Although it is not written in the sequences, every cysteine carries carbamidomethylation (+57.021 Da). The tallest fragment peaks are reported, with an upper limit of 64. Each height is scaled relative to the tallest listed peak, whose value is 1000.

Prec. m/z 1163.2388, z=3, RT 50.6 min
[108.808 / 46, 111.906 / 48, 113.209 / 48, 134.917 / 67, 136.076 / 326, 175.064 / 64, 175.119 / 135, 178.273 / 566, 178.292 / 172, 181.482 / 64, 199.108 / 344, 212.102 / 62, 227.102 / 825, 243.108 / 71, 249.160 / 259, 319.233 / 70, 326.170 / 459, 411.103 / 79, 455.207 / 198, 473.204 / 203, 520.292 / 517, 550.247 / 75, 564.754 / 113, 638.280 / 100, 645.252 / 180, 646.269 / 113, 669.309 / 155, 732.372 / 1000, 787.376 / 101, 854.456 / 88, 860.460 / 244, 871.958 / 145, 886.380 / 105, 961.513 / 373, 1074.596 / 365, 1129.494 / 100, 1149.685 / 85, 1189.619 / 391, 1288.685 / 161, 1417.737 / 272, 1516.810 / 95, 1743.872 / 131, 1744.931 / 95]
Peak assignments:
175.119  y1
520.292  y4
732.372  y6
860.460  y7
961.513  y8
1074.596  y9
1189.619  y10
1288.685  y11
1417.737  y12
1516.810  y13
871.958  y15(2+)
249.160  a2
199.108  internal-PE-CO
212.102  internal-NP
227.102  internal-PE
243.108  internal-NQ
326.170  internal-PEV
473.204  internal-PEVM[+15.9949]
645.252  internal-PEVM[+15.9949]GD
669.309  internal-PEVEVD
136.076  immonium Y
Proposed peptide: YLPEVM[+15.9949]GDGLANQINNPEVEVDITKPDMTIR, 0.90
Molecular formula: C150H243N39O52S2; Calculated mass: 3486.7011 Da; Share of listed intensity explained: 72%; Cleavages seen: 11 of 30; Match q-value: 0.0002; Protein match: Glypican-1 (GPC1, P35052); Order not shown by the fragments: Y1-N16, P17-E18, P26-D27, M28-I30

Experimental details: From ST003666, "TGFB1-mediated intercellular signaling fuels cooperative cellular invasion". Sampled organism(s): Homo sapiens. Conditioned media from leader and follower cultures; label-free LC-MS/MS proteomics on Orbitrap Fusion Lumos, searched against human UniProtKB/Swiss-Prot. The sample: material: conditioned medium; strain: leader subpopulation. Digestion of the proteins employed trypsin. The instrument was Thermo Orbitrap Fusion Lumos Tribrid, and the fragmentation method was HCD.